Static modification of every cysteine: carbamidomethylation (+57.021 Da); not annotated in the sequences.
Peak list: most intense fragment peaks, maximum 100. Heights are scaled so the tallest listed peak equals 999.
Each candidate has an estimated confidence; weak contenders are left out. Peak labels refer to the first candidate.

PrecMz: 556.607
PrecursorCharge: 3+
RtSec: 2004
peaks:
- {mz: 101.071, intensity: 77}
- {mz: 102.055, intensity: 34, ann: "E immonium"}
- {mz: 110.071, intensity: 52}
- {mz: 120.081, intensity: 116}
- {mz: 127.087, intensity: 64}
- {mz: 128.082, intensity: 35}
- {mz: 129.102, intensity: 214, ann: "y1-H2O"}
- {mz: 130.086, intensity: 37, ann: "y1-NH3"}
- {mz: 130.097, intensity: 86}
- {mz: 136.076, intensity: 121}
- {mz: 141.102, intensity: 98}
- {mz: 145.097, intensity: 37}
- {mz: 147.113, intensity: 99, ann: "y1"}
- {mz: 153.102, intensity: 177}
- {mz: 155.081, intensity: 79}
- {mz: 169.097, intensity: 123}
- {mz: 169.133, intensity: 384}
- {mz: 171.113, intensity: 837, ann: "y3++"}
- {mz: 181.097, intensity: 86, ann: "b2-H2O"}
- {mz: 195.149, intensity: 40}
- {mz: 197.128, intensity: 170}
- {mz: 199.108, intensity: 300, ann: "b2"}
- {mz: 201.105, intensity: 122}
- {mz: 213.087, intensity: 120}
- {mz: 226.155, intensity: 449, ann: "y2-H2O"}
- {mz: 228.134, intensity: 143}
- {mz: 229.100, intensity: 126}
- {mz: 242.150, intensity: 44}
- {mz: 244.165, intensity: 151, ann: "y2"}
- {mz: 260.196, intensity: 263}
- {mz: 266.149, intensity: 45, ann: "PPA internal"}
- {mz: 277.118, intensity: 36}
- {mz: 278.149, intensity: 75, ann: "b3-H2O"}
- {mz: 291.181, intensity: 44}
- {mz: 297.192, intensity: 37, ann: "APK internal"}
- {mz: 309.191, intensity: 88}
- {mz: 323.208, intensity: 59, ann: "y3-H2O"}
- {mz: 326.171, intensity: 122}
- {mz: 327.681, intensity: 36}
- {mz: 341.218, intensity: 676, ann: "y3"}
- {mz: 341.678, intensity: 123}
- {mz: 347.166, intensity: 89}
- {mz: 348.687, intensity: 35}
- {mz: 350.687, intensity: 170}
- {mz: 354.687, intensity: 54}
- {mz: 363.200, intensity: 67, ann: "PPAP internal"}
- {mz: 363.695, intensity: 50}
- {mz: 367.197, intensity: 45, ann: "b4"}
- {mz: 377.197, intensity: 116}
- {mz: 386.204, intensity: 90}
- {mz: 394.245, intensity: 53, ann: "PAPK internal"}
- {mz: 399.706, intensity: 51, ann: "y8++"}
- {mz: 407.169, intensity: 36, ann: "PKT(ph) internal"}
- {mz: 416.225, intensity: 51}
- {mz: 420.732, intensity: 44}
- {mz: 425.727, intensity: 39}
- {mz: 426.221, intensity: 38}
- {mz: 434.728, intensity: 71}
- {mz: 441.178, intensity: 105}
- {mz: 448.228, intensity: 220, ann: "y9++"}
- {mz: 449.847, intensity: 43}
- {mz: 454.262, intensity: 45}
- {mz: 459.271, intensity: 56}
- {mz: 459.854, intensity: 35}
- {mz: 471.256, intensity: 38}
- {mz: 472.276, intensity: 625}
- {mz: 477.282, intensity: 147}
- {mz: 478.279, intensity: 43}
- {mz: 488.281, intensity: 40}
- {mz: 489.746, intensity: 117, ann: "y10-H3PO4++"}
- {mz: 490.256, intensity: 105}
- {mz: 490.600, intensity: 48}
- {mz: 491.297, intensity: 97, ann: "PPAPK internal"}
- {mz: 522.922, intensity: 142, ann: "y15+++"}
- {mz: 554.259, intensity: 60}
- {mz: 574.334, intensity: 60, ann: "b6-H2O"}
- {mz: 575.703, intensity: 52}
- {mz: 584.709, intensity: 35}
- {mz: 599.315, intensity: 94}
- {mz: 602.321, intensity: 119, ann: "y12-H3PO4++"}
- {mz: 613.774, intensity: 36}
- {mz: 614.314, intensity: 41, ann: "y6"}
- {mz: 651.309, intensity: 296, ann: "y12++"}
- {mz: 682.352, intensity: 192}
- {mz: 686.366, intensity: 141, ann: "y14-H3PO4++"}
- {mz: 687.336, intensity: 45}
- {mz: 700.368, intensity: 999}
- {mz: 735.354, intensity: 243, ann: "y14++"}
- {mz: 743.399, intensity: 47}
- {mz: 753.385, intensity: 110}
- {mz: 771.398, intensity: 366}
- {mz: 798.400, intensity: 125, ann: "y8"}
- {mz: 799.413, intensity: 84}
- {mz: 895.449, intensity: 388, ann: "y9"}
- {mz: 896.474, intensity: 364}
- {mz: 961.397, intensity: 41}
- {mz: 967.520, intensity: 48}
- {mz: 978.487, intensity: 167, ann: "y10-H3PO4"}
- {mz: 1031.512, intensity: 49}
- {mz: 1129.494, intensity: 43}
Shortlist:
1) TPPAPKT(ph)PPSSGEPPK	0.99
Mods: phosphorylation on T7
Formula: C71H115N18O26P
Monoisotopic mass: 1666.7968 Da
Explained intensity: 41%
Protein match: Microtubule-associated protein tau (MAPT, P10636)
Residues: 492-507

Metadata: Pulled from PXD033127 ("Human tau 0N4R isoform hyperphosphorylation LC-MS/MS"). In terms of species, the sample is from Homo sapiens. Recorded for this sample: material: recombinant tau 0N4R protein; genotype: wild type tau; treatment: PKA then SAPK4 phosphorylation. Enzyme: trypsin. Source instrument: Q Exactive.